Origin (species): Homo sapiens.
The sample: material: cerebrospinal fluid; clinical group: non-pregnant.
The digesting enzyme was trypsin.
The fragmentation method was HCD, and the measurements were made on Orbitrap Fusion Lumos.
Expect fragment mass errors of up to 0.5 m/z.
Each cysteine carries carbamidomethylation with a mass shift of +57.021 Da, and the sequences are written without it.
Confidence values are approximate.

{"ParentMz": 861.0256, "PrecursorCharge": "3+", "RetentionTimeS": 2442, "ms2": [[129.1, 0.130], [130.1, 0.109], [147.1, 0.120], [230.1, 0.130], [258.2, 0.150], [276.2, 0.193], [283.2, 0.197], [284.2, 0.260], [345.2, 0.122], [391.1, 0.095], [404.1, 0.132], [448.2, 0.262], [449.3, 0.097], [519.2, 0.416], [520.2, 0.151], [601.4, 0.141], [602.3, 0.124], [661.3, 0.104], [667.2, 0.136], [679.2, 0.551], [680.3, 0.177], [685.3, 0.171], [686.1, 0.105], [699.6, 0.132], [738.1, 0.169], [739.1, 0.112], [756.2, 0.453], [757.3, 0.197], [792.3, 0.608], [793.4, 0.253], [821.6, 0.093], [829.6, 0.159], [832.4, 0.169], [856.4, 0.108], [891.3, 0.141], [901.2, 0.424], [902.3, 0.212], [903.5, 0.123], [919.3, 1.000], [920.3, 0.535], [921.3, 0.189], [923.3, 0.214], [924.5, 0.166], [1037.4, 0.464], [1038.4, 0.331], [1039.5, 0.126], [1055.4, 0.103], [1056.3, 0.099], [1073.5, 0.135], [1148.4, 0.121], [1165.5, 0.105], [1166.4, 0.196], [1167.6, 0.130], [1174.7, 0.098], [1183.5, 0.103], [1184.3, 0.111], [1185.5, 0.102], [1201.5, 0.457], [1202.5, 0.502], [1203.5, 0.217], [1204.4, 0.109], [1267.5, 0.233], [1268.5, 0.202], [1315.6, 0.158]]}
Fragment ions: 147.1 [y(1) +K], 276.2 [y(2) +E], 391.1 [y(3) +D], 448.2 [y(4) +G], 519.2 [y(5) +A], 679.2 [y(6) +C], 792.3 [y(7) +L], 923.3 [y(8) +M], 1037.4 [y(9) +N], 1166.4 [y(10) +Q(+0.98)], 1267.5 [y(11) +T], 685.3 [b(5)], 756.2 [b(6) +A], 919.3 [b(7) +Y], 1201.5 [b(10) +PGQ], 601.4 [b(10)^2], 129.1 [y(1)-H2O], 258.2 [y(2)-H2O], 1148.4 [y(10)-H2O], 667.2 [b(5)-H2O], 738.1 [b(6)-H2O], 901.2 [b(7)-H2O], 1055.4 [b(9)-H2O], 1184.3 [b(10)-NH3], 891.3 [a(7)], 449.3 [y(4) iso1], 520.2 [y(5) iso1], 680.3 [y(6) iso1], 757.3 [b(6) iso1], 793.4 [y(7) iso1], 902.3 [b(7)-H2O iso1], 920.3 [b(7) iso1], 1038.4 [y(9) iso1], 1167.6 [y(10) iso1], 1185.5 [b(10)-NH3 iso1], 1268.5 [y(11) iso1]
Candidate: EECEHAYPGQITQ(+0.98)NMLCAGDEK
Assignment confidence: 45%
Next best: EECEHAYPGQ(+0.98)ITQNMLCAGDEK (25%); EECEHAYPGQITQN(+0.98)MLCAGDEK (20%)
Protein match: Kallikrein-6 (KLK6, Q92876) | Precursor neutral mass: 2580.055 Da